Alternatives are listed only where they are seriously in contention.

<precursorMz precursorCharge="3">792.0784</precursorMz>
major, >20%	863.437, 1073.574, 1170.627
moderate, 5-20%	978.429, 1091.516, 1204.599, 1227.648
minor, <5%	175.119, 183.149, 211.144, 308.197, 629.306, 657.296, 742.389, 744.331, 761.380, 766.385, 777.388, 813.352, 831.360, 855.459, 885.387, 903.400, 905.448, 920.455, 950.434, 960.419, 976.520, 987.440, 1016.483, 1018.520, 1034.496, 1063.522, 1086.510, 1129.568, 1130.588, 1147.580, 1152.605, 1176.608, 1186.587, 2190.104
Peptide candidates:
1. EYLGH(+57.02)SSFLLPPLPNTQFTR - 0.35
2. (+57.02)-EYLGHSSFLLPPLPNTQFTR - 0.25
3. E(+57.02)YLGHSSFLLPPLPNTQFTR - 0.10
4. other - 0.30
These differ only in where the modification sits.
Measured neutral mass: 2373.213 Da
Marked peaks for the first candidate: 1170.627 -> y10, 863.437 -> y7, 1073.574 -> y9, 1091.516 -> b9, 1204.599 -> b10, 978.429 -> b8, 1063.522 -> a9, 308.197 -> internal LPP, 976.520 -> y8, 960.419 -> b8-H2O, 1176.608 -> a10, 1186.587 -> b10-H2O, 629.306 -> a5, 183.149 -> internal LP-CO, 831.360 -> b7, 657.296 -> b5, 950.434 -> a8, 744.331 -> b6, 766.385 -> y6, 211.144 -> internal LP, 813.352 -> b7-H2O, 175.119 -> y1

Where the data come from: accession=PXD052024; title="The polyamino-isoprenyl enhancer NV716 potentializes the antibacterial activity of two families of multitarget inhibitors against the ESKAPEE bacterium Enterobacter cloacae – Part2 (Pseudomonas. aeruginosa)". The sample was sourced from Pseudomonas aeruginosa BWHPSA046. Recorded for this sample: strain: PAO1; material: total cell lysate; extract: streptavidin enrichment of desthiobiotin-clicked proteins. Enzymatic digestion was performed using trypsin. Spectra from Q Exactive Plus. Fragment peaks have been charge-reduced to 1+ wherever their charge could be determined.